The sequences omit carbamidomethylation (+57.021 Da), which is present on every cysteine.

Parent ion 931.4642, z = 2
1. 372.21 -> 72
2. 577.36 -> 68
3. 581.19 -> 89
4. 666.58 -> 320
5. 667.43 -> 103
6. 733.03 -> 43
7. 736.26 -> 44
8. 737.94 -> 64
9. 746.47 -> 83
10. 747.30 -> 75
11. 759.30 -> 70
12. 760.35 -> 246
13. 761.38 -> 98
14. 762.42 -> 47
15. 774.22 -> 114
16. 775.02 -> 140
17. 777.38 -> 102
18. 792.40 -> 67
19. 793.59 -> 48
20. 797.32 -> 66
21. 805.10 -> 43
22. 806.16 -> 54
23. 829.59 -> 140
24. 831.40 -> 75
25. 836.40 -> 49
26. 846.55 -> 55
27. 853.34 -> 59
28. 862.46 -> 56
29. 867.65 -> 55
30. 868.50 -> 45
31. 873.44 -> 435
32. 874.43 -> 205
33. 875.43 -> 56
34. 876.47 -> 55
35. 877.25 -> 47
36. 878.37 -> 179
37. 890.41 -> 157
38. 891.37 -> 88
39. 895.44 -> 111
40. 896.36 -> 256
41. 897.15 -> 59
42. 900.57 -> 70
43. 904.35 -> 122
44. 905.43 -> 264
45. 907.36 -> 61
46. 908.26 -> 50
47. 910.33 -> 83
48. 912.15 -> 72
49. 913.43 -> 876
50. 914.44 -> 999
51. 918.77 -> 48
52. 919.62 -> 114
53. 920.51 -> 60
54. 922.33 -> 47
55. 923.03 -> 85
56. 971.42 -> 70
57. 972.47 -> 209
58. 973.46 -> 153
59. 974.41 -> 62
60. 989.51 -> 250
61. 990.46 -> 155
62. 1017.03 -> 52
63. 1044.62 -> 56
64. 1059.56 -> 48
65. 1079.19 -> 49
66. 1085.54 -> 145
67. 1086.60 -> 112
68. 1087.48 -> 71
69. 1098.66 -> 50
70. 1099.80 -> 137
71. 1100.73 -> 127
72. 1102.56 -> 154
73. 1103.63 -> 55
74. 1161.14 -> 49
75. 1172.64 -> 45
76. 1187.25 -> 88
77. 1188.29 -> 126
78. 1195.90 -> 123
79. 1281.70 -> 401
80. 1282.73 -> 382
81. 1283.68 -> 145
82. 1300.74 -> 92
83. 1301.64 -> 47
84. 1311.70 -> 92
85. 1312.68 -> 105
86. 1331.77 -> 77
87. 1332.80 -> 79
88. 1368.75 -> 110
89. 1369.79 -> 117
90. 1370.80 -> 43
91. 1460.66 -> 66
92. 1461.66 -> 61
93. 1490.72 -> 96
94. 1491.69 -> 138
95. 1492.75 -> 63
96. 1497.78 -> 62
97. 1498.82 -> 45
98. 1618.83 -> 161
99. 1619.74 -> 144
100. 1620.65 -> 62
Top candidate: GFCESPVLVICEVQPK (very strong)
Theoretical neutral mass: 1860.9114 Da
Mass error: +1.3 ppm
Share of listed intensity explained: 37%
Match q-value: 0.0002
Organism: Chlamydomonas reinhardtii
Neutral mass: 1860.914 Da
Fragment annotation:
ion	m/z
y3+	372.21
b5+	581.19
b7-H2O+	759.30
y6+	760.35
y6+ iso1	761.38
b7+	777.38
y14++	829.59
y7+	873.44
y7+ iso1	874.43
b8+	890.41
b8+ iso1	891.37
b9-H2O+	971.42
y8+	972.47
y8+ iso1	973.46
b9+	989.51
b9+ iso1	990.46
y9+	1085.54
y9+ iso1	1086.60
b10+	1102.56
b10+ iso1	1103.63
y11+	1281.70
y11+ iso1	1282.73
y12+	1368.75
y12+ iso1	1369.79
b13+	1490.72
y13+	1497.78
y13+ iso1	1498.82
b14+	1618.83
b14+ iso1	1619.74

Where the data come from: The sample originates from Chlamydomonas reinhardtii. Recorded for this sample: run type: fraction series; strain: UTEX 2337 (cell wall-less); material: whole cells; extract: nuclear extract (CelLytic PN kit); method: size exclusion fractionation (BioSep-SEC-s4000), Orbitrap Fusion; fraction: 14. Protease: trypsin. Expect fragment mass errors of up to 0.5 m/z.